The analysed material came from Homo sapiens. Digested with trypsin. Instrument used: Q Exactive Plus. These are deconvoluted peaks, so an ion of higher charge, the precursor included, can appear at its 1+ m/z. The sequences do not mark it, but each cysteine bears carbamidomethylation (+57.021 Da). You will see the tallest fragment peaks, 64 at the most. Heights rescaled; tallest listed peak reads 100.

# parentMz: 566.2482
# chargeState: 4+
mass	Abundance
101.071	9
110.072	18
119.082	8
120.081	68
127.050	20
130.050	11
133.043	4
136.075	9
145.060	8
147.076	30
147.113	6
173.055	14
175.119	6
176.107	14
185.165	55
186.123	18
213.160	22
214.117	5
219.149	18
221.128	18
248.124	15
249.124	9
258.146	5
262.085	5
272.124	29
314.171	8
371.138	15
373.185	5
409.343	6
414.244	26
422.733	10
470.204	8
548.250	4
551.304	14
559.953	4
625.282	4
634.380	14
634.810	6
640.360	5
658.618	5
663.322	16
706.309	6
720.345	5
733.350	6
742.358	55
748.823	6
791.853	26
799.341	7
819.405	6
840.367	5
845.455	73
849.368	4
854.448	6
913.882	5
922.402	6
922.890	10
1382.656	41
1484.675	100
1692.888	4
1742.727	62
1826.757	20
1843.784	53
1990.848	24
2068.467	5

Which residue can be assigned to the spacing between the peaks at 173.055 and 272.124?
A gap of 99.069 fits valine (V), residue mass 99.068.

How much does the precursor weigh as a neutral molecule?
2260.964 Da, from (m/z − 1.00728) × 4.

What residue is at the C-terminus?
Residue: glutamine (Q).

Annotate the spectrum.
147.076  y1+ +Q
248.124  y2+ +T
548.250  y4+ +HY
799.341  y6+ +HN
625.282  y10++
791.853  y13++ +SVM(+15.99)
1742.727  y14+ +C
1843.784  y15+ +T
922.402  y15++
1990.848  y16+ +F
173.055  b2+ +GD
272.124  b3+ +V
130.050  y1-NH3+
1826.757  y15-NH3+
913.882  y15-NH3++
849.368  b15-NH3++
145.060  a2+
314.171  int. EAL
101.071  immonium Q
110.072  immonium H
120.081  immonium F
133.043  immonium C(cam)
136.075  immonium Y

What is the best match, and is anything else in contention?
GDVFTCSVM(+15.99)HEALHNHYTQ (0.98)

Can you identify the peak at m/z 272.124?
The peak at m/z 272.124 is b3+: the first 3 residues (GDV), charge 1+.

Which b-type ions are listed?
b2 and b3.

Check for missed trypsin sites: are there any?
Missed cleavages: none.